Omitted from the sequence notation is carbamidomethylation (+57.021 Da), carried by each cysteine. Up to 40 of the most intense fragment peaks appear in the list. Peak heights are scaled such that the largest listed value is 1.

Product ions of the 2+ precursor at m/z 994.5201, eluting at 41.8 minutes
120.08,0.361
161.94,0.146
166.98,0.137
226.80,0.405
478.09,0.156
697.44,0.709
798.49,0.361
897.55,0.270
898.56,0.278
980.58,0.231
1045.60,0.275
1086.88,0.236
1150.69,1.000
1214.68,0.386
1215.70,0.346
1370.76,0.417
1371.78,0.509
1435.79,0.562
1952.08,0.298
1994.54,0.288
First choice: ATFSFGYGLM[Oxidation]VTPLQLAR (60%)
Precursor neutral mass: 1987.026 Da
Fragment matches:
mz,ion
697.44,y6
798.49,y7
897.55,y8
1214.68,y11
980.58,y9-CH4SO
1150.69,y11-CH4SO
120.08,immonium F

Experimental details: The sample derives from Salmonella enterica subsp. enterica serovar Typhimurium str. SL1344. Experimental condition: strain: SL1344; material: membrane protein pull-down; genotype: deletion of PBP3SAL; medium: LB pH 4.6; time: mid-exponential phase; extract: NP-40 solubilised membrane proteins. Enzyme used for proteolysis: trypsin. The instrument in this experiment was Orbitrap Exploris 240.